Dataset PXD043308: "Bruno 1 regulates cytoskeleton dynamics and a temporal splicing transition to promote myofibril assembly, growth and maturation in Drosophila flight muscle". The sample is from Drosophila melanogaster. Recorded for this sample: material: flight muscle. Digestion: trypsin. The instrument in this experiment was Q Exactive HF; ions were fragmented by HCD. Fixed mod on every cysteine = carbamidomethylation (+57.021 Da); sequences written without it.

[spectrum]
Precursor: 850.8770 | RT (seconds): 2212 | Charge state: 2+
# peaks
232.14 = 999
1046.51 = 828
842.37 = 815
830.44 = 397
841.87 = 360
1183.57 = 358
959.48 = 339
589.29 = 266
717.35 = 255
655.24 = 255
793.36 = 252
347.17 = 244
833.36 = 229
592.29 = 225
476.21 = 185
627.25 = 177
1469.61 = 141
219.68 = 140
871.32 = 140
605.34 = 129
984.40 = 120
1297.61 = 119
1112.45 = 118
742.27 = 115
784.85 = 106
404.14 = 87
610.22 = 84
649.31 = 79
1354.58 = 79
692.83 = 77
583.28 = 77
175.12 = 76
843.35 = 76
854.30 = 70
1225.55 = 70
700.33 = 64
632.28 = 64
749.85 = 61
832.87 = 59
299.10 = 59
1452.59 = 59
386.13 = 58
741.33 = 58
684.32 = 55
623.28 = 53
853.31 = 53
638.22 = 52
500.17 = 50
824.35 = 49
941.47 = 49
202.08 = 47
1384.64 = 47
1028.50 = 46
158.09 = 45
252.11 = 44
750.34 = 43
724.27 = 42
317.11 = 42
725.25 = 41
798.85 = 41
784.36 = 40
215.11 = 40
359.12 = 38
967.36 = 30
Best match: DSNSNHSELQLEDGR
Certainty: 99%
Not ruled out: none
PTMs: none | Molecular formula: C66H105N23O30 | Theoretical neutral mass: 1699.7398 Da | Bonds covered: 14 of 14 | Species: Drosophila melanogaster
Fragment matches: 158.09 (y1-NH3), 175.12 (y1), 202.08 (int. SN), 215.11 (y2-NH3), 232.14 (y2), 252.11 (int. NH), 299.10 (b3-H2O), 317.11 (b3), 347.17 (y3), 386.13 (b4-H2O), 404.14 (b4), 476.21 (y4), 500.17 (b5-H2O), 583.28 (y10-H2O++), 589.29 (y5), 592.29 (y10++), 627.25 (a6), 638.22 (b6-NH3), 649.31 (y11++), 655.24 (b6), 684.32 (y12-NH3++), 692.83 (y12++), 700.33 (y6-NH3), 717.35 (y6), 724.27 (b7-H2O), 725.25 (b7-NH3), 741.33 (y13-NH3++), 742.27 (b7), 749.85 (y13++), 784.36 (y14-H2O++), 784.85 (y14-NH3++), 793.36 (y14++), 830.44 (y7), 841.87 (precursor-H2O++), 842.37 (precursor-NH3++), 853.31 (b8-H2O), 854.30 (b8-NH3), 871.32 (b8), 941.47 (y8-H2O), 959.48 (y8), 984.40 (b9), 1028.50 (y9-H2O), 1046.51 (y9), 1112.45 (b10), 1183.57 (y10), 1225.55 (b11), 1297.61 (y11), 1354.58 (b12), 1384.64 (y12), 1452.59 (b13-NH3), 1469.61 (b13)